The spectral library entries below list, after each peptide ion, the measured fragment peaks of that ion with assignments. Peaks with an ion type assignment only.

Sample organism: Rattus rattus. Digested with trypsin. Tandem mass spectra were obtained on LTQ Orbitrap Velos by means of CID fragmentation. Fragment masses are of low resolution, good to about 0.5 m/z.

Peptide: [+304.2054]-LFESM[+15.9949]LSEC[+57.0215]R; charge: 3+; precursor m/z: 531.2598
551.25 [999] y4
664.33 [485] y5
418.44 [450] b1
464.34 [446] y3
928.52 [418] b5
694.46 [375] b3
455.72 [345] b5-H2O++
564.63 [269] b7++
335.24 [194] y2
449.83 [157] y7++
175.09 [116] y1
781.51 [115] b4
898.43 [73] y7
763.51 [68] b4-H2O
587.98 [57] y9++
406.33 [57] y6++
332.80 [44] y5++
552.22 [38] y4 M+1
Confidence: very strong